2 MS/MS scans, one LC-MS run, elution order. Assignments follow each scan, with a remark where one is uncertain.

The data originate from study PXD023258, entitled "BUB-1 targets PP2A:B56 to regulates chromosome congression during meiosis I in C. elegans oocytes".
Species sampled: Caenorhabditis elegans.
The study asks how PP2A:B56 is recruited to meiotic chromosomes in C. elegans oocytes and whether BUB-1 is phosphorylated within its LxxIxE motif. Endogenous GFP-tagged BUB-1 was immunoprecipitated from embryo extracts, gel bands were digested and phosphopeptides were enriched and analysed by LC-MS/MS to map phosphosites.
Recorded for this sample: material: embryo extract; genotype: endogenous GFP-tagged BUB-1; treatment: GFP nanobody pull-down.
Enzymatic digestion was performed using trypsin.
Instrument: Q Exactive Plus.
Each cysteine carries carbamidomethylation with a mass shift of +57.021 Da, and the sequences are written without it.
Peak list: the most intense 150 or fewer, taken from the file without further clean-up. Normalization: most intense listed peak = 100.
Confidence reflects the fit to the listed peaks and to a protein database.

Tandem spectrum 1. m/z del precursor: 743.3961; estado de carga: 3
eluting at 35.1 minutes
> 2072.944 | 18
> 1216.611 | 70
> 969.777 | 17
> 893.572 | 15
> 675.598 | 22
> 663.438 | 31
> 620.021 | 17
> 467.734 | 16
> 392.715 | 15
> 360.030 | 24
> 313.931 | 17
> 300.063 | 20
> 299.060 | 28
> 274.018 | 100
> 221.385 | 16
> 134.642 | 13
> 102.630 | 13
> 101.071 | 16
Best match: KSLAANQAVQPSVTESSKPER at M+1
How sure: 0.55
Peak annotations:
1216.611 → y11
101.071 → imm Q
392.715 → b8++

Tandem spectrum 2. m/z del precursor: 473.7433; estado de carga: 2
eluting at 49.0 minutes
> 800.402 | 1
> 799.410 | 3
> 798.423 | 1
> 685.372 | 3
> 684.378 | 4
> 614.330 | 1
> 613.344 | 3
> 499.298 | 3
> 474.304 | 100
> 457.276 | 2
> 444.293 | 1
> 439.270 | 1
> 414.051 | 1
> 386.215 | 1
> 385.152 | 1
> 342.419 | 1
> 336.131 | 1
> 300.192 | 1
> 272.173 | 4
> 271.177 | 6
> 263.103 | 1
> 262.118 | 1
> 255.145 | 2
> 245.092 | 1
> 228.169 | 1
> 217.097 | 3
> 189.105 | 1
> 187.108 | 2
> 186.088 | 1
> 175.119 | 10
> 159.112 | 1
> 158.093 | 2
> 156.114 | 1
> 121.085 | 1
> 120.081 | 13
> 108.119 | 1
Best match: FN[Deamidated]ANLNPR
How sure: 0.60
Next best: FNAN[Deamidated]LNPR 0.40
Same sequence; the site is what is uncertain.
Peak annotations, assuming the first:
120.081 → imm F
175.119 → y1
272.173 → y2
684.378 → y6
499.298 → y4
613.344 → y5
799.410 → y7
255.145 → y2-NH3
158.093 → y1-NH3
386.215 → y3
245.092 → b2-H2O
263.103 → b2
121.085 → imm F isotope
186.088 → internal AN